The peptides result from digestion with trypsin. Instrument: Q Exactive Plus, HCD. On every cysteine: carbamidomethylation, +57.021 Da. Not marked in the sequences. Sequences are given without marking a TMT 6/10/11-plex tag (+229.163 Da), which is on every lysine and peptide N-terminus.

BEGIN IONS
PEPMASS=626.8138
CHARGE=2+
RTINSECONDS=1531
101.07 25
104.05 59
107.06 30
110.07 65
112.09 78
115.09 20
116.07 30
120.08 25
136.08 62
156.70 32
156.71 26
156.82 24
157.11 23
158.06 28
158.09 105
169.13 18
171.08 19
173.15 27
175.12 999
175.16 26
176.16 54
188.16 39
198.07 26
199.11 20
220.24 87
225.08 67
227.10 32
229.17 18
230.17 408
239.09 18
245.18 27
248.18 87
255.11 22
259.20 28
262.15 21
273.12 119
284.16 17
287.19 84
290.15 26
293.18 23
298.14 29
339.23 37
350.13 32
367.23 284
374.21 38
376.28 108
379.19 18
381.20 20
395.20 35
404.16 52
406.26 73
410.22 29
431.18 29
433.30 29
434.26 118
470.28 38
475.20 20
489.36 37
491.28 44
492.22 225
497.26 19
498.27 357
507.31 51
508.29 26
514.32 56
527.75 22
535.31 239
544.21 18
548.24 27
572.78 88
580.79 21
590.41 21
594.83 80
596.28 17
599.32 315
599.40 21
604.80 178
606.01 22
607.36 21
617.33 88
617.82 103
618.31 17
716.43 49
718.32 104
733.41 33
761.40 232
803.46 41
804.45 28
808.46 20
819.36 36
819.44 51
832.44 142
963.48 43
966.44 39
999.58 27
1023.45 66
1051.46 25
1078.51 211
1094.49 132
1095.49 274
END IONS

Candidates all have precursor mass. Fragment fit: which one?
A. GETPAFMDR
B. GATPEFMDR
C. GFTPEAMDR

Result: C, GFTPEAMDR.

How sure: very strong
Fragment annotation:
  104.05 M immonium
  112.09 R-NH3 immonium
  120.08 F immonium
  157.11 y1-H2O
  158.09 y1-NH3
  175.12 y1
  199.11 int TP
  227.10 int PE
  230.17 cleaved tag
  259.20 a1
  273.12 y2-NH3
  287.19 b1
  290.15 y2
  298.14 int PEA
  404.16 y3-NH3
  406.26 a2
  434.26 b2
  475.20 y4-NH3
  492.22 y4
  507.31 a3
  535.31 b3
  544.21 int PEAMD
  718.32 y6
  733.41 a5
  761.40 b5
  819.36 y7
  832.44 b6
  963.48 b7
  966.44 y8
  1078.51 b8